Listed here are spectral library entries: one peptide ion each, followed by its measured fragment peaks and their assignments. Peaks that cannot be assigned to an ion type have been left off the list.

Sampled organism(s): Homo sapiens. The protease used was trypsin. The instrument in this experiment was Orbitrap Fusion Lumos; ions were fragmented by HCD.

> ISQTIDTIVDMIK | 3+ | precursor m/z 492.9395
[147.113, 32.8] [y(1)], [201.123, 24.3] [b(2)], [311.171, 22.0] [b(3)-H2O], [346.143, 23.4] [internal VDM], [391.238, 22.9] [y(3)], [430.230, 31.0] [b(4)], [506.266, 40.5] [y(4)], [605.334, 100.0] [y(5)], [718.416, 22.3] [y(6)]
Match probability: 99%

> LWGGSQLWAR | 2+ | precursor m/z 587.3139
[159.092, 9.8] [imm. W], [175.120, 5.2] [y(1)], [246.157, 3.8] [y(2)], [272.177, 19.6] [a(2)], [300.172, 9.0] [b(2)], [432.238, 5.1] [y(3)], [522.260, 2.5] [y(9)-NH3^2+], [545.322, 3.9] [y(4)], [673.379, 3.3] [y(5)], [760.413, 3.9] [y(6)],
[817.435, 10.3] [y(7)], [857.436, 3.4] [y(8)-NH3], [874.457, 100.0] [y(8)], [1060.536, 9.5] [y(9)]
Match probability: 99%

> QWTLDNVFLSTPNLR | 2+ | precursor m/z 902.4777
[159.092, 40.1] [imm. W], [175.119, 69.4] [y(1)], [287.150, 37.5] [a(2)], [288.204, 31.7] [y(2)], [399.169, 40.7] [b(3)-NH3], [499.302, 39.1] [y(4)], [687.384, 52.3] [y(6)], [800.466, 70.8] [y(7)], [840.387, 27.6] [b(7)-NH3], [947.532, 100.0] [y(8)],
[1160.641, 45.7] [y(10)], [1275.671, 45.2] [y(11)], [1388.755, 25.9] [y(12)], [1389.751, 30.4] [y(12) iso1], [1489.803, 55.8] [y(13)]
Match probability: 99%

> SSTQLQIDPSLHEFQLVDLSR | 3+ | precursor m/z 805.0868
[175.120, 13.4] [y(1)], [212.105, 11.6] [internal TQ-H2O], [230.116, 23.4] [internal TQ], [242.152, 18.7] [internal QL], [258.111, 11.5] [b(3)-H2O], [375.239, 21.1] [y(3)], [386.171, 10.1] [b(4)-H2O], [404.182, 9.5] [b(4)], [490.267, 10.5] [y(4)], [517.267, 10.4] [b(5)],
[564.283, 7.5] [internal PSLHE], [589.334, 8.9] [y(5)], [622.331, 19.6] [y(10)^2+], [702.420, 9.9] [y(6)], [762.405, 8.5] [y(13)-NH3^2+], [770.915, 100.0] [y(13)^2+], [828.431, 24.0] [y(14)^2+], [830.479, 12.8] [y(7)], [884.970, 16.3] [y(15)^2+], [939.996, 14.4] [y(16)-H2O^2+],
[940.490, 37.6] [y(16)-NH3^2+], [948.999, 16.0] [y(16)^2+], [952.480, 15.0] [b(9)-H2O], [977.548, 31.8] [y(8)], [1005.542, 23.5] [y(17)^2+], [1106.590, 34.1] [y(9)], [1243.651, 34.4] [y(10)], [1540.821, 24.6] [y(13)], [1655.851, 8.2] [y(14)]
Match probability: 99%